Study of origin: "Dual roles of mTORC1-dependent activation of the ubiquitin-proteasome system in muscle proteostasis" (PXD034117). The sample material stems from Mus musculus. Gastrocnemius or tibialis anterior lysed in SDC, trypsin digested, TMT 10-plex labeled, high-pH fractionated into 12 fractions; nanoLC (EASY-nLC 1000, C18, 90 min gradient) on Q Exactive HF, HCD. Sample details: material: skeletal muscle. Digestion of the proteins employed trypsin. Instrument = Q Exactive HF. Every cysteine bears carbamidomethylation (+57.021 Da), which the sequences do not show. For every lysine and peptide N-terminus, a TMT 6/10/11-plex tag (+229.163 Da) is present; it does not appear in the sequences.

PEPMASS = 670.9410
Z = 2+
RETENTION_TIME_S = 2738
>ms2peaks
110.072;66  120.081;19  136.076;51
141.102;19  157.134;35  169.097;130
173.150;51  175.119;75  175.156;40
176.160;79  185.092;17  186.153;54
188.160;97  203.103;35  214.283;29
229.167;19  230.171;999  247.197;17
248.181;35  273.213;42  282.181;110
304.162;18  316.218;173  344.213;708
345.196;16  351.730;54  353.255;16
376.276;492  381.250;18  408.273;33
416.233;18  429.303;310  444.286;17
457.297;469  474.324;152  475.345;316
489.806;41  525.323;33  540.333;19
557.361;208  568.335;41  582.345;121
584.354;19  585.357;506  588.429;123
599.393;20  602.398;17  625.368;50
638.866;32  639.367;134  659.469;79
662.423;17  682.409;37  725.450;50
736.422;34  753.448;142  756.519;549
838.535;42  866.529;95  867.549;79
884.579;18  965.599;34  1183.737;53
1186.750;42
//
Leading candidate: NLQPAIVK
Assignment confidence: 99%
Formula: C56[13C]8H111N13[15N]2O15
Monoisotopic mass: 1339.8593 Da
Intensity explained: 78%
Bond coverage: 7 of 7
Measured neutral mass: 1339.867 Da
Order not shown by the fragments: none
Annotated peaks:
141.102 → int. PA-CO
169.097 → int. PA
230.171 → whole tag
282.181 → int. PAI
316.218 → a1
344.213 → b1
376.276 → y1
381.250 → int. PAIV
429.303 → a2
457.297 → b2
475.345 → y2
557.361 → a3
568.335 → b3-NH3
585.357 → b3
588.429 → y3
659.469 → y4
662.423 → precursor-NH3²⁺
682.409 → b4
725.450 → a5
736.422 → b5-NH3
753.448 → b5
756.519 → y5
838.535 → a6
866.529 → b6
867.549 → y6-NH3
884.579 → y6
965.599 → b7